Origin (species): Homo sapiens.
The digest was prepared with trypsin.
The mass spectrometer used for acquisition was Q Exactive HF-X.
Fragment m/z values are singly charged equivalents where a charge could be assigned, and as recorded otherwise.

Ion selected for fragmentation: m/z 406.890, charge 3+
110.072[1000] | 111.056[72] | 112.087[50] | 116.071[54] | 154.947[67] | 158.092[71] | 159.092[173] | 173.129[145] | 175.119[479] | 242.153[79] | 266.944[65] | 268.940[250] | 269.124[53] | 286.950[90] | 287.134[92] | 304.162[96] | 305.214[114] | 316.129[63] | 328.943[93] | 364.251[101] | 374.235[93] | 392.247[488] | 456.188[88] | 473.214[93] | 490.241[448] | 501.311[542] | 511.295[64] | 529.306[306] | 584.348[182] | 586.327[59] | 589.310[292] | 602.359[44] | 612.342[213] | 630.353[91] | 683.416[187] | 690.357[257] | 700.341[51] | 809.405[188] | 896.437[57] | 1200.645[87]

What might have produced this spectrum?
[+304.2071]-SHTVWER, very high

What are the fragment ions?
imm(H) 110.072 | a2 501.311 | b1 392.247 | y1 175.119 | y3 490.241 | b2 529.306 | y4 589.310 | y5 690.357 | b3-H2O 612.342 | y6-H2O 809.405 | imm(W) 159.092 | tag ion 305.214 | a1 364.251 | y2 304.162 | y3-NH3 473.214 | y2-NH3 287.134 | b3 630.353 | y1-NH3 158.092 | b2-H2O 511.295 | int WE 316.129 | imm(R-NH3) 112.087 | a3 602.359

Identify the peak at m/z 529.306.
m/z 529.306 represents b2, namely the first 2 residues (SH), charge 1+.

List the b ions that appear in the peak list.
b1, b2 and b3.